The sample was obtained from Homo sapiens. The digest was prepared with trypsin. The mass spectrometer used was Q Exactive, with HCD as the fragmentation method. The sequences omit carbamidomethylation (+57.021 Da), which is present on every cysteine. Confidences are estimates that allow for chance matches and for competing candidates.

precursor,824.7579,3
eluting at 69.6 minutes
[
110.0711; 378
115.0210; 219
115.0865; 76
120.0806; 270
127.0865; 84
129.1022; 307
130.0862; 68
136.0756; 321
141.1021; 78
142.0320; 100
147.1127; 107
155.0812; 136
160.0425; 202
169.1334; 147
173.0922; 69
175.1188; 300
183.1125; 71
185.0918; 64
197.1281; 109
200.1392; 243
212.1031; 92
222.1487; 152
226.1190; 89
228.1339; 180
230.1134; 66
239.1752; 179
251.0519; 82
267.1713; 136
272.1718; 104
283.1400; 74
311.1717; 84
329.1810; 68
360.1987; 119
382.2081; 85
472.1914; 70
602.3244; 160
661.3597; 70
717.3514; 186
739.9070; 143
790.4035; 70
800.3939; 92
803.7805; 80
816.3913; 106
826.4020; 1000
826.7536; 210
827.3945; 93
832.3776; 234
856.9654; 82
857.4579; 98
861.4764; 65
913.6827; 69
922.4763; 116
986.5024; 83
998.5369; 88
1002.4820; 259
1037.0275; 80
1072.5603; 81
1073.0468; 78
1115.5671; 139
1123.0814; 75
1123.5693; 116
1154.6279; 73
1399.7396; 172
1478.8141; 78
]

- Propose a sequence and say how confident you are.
  NLTATQMSFPVQGVHTVAQTVSR (confident, 99%)

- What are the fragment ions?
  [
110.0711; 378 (immonium H)
115.0210; 219 (none)
115.0865; 76 (none)
120.0806; 270 (immonium F)
127.0865; 84 (none)
129.1022; 307 (none)
130.0862; 68 (none)
136.0756; 321 (none)
141.1021; 78 (none)
142.0320; 100 (none)
147.1127; 107 (none)
155.0812; 136 (none)
160.0425; 202 (none)
169.1334; 147 (none)
173.0922; 69 (none)
175.1188; 300 (y1)
183.1125; 71 (none)
185.0918; 64 (none)
197.1281; 109 (none)
200.1392; 243 (a2)
212.1031; 92 (none)
222.1487; 152 (none)
226.1190; 89 (none)
228.1339; 180 (b2)
230.1134; 66 (none)
239.1752; 179 (none)
251.0519; 82 (none)
267.1713; 136 (none)
272.1718; 104 (none)
283.1400; 74 (none)
311.1717; 84 (b3-H2O)
329.1810; 68 (b3)
360.1987; 119 (none)
382.2081; 85 (b4-H2O)
472.1914; 70 (none)
602.3244; 160 (none)
661.3597; 70 (y6)
717.3514; 186 (none)
739.9070; 143 (y14++)
790.4035; 70 (none)
800.3939; 92 (none)
803.7805; 80 (none)
816.3913; 106 (none)
826.4020; 1000 (none)
826.7536; 210 (none)
827.3945; 93 (none)
832.3776; 234 (none)
856.9654; 82 (y16++)
857.4579; 98 (none)
861.4764; 65 (y8)
913.6827; 69 (none)
922.4763; 116 (y17++)
986.5024; 83 (y18++)
998.5369; 88 (y9)
1002.4820; 259 (none)
1037.0275; 80 (y19++)
1072.5603; 81 (y20++)
1073.0468; 78 (none)
1115.5671; 139 (none)
1123.0814; 75 (y21++)
1123.5693; 116 (none)
1154.6279; 73 (y11)
1399.7396; 172 (none)
1478.8141; 78 (y14)
]

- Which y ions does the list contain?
  y1, y6, y8, y9, y11, y14, y16, y17, y18, y19, y20 and y21.

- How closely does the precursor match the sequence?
  theoretical_mz=824.7603; error=-2.9 ppm.